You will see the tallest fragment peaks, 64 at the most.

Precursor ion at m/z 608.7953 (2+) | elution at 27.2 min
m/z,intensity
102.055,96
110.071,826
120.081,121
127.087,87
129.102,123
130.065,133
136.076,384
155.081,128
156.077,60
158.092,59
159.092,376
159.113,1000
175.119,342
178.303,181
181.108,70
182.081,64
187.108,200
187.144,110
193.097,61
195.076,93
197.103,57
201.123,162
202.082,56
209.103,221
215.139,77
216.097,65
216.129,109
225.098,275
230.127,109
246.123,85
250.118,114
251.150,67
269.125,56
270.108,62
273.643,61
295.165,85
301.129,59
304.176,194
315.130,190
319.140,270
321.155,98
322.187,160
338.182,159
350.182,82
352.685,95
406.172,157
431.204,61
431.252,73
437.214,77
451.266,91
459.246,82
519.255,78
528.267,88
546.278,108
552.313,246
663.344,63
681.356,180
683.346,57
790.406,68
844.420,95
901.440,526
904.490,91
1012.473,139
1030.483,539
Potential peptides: {"SVEGYETLYR": "99%"}
Mods: none
Precursor error: -0.9 ppm
Intensity explained: 41%
Bonds covered: 8 of 9
Source protein: Isocitrate dehydrogenase [NAD] subunit, mitochondrial (O3P69_011503, A0AAW0T9F0)
Residues: 122-131
Taxon: Scylla paramamosain
Peaks accounted for: y1 at 175.119 | y2 at 338.182 | y3 at 451.266 | y4 at 552.313 | y5 at 681.356 | y6 at 844.420 | y7 at 901.440 | y8 at 1030.483 | b2 at 187.108 | y1-NH3 at 158.092 | y2-NH3 at 321.155 | y5-H2O at 663.344 | y8-H2O at 1012.473 | a2 at 159.113 | Imm-E at 102.055 | Imm-Y at 136.076

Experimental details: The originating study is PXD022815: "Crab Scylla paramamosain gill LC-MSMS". The sample analysed here came from Scylla paramamosain. Proteolysis: trypsin. The instrument in this experiment was Orbitrap Fusion Lumos; ions were fragmented by HCD.